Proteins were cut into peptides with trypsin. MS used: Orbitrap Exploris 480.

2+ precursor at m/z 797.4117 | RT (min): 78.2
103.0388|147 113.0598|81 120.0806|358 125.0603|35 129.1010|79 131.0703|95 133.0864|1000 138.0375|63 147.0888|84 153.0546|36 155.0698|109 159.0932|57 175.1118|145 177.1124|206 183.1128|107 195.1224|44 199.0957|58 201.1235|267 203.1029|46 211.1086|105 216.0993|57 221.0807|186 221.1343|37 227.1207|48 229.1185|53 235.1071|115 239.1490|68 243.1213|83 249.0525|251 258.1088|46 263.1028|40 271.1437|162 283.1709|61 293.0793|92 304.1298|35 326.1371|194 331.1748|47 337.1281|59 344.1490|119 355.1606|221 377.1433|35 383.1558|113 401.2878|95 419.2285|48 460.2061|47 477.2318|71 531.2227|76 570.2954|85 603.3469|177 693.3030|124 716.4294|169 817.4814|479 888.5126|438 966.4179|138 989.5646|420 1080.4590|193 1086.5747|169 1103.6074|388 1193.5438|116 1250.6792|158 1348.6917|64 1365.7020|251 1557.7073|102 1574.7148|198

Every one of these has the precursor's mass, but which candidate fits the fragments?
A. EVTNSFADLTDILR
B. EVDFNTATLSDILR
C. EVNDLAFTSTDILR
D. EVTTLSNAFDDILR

B
Ion matches (b and y): 4 for A, 12 for B, 4 for C and 4 for D.

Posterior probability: 99%
Peak annotations:
m/z 120.0806: imm F
m/z 201.1235: a(2)
m/z 211.1086: b(2)-H2O
m/z 216.0993: int. NT
m/z 229.1185: b(2)
m/z 235.1071: int. DF-CO
m/z 263.1028: int. DF
m/z 326.1371: b(3)-H2O
m/z 344.1490: b(3)
m/z 377.1433: int. DFN
m/z 401.2878: y(3)
m/z 603.3469: y(5)
m/z 716.4294: y(6)
m/z 817.4814: y(7)
m/z 888.5126: y(8)
m/z 989.5646: y(9)
m/z 1086.5747: y(10)-NH3
m/z 1103.6074: y(10)
m/z 1193.5438: b(11)
m/z 1250.6792: y(11)
m/z 1348.6917: y(12)-NH3
m/z 1365.7020: y(12)